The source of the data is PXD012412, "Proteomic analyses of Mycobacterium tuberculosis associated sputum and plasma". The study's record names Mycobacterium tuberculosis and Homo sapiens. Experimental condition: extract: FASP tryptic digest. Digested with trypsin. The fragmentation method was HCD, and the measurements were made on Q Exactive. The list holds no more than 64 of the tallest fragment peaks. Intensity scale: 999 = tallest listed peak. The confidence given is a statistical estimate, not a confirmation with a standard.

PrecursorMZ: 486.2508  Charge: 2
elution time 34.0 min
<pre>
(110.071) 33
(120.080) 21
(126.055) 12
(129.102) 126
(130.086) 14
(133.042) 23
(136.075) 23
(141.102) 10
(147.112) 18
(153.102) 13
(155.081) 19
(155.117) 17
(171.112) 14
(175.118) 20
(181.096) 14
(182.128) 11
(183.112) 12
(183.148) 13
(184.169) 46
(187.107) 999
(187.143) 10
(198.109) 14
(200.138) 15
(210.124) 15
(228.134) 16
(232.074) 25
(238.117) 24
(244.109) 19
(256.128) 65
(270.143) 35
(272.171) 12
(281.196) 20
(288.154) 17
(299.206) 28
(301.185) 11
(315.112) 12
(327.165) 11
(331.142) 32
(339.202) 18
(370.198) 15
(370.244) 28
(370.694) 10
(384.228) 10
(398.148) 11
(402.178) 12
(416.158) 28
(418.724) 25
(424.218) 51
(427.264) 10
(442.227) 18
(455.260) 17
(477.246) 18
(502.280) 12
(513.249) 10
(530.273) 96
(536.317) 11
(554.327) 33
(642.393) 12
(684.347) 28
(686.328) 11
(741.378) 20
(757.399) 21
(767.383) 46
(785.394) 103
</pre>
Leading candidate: KAVAC(+57.02)PGTPA
Estimated confidence: 99%
Other candidates: -
Precursor mass error: -3.7 ppm
Bonds covered: 6 of 9
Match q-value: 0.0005
Protein's organism: Homo sapiens
Interpreted peaks: y2+ 187.107, y3+ 288.154, y5+ 442.227, b2+ 200.138, b3+ 299.206, b4+ 370.244, b5+ 530.273, b7+ 684.347, b8+ 785.394, y3-H2O+ 270.143, y4-H2O+ 327.165, y5-H2O+ 424.218, b2-H2O+ 182.128, b2-NH3+ 183.112, b3-H2O+ 281.196, b5-NH3+ 513.249, b8-H2O+ 767.383, a5+ 502.280, a8+ 757.399, parent-H2O++ 477.246, int(PG) 155.081, int(AV) 171.112, int(AC(+57.02)) 232.074, int(PGT-H2O) 238.117, int(PGT) 256.128, int(C(+57.02)PG) 315.112, int(VAC(+57.02)) 331.142, int(AVAC(+57.02)) 402.178, int(C(+57.02)PGT) 416.158, Imm-C(cam) 133.042